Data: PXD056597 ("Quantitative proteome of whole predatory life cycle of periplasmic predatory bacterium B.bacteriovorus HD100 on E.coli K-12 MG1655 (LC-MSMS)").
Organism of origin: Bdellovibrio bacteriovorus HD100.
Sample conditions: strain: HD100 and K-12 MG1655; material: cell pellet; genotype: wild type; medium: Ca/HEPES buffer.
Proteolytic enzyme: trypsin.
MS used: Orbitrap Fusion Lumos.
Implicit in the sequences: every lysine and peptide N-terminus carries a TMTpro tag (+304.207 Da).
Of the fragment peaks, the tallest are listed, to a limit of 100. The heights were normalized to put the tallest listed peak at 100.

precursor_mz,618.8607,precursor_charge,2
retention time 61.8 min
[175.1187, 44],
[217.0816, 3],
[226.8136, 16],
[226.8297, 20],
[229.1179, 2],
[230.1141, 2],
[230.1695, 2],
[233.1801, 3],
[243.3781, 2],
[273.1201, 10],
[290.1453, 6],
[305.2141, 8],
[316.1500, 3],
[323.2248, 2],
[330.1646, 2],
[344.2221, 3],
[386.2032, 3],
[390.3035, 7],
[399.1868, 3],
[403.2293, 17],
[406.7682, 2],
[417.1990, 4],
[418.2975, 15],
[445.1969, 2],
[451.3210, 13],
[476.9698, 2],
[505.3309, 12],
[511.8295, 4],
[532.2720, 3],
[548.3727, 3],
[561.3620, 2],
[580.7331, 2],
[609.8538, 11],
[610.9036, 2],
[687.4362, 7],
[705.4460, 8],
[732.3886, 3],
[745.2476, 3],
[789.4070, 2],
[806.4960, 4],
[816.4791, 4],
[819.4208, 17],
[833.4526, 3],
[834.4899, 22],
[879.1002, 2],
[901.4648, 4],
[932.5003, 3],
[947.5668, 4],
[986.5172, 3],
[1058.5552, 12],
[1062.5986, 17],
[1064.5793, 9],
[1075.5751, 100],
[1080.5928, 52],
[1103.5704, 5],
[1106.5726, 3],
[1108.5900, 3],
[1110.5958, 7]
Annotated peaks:
y1: 175.12
y2-NH3: 273.12
y2: 290.15
intact tag: 305.21
internal-ISE: 330.16
y3-NH3: 386.20
a1: 390.30
y3: 403.23
internal-SISE: 417.20
b1: 418.30
b2: 505.33
y4: 532.27
prec-H2O^2: 609.85
b4-H2O: 687.44
b4: 705.45
y6: 732.39
a5: 806.50
b5-H2O: 816.48
y7: 819.42
b5: 834.49
b6: 947.57
b7: 1062.60
Suggested sequence: ISISEIDR
Probability correct: 0.99
Next best: none
PTMs: only the fixed ones | Chemical formula: C47[13C]7H94N12[15N]2O18 | Precursor mass error: +1.8 ppm | Explained intensity: 42% | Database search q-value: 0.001 | Organism: Bdellovibrio bacteriovorus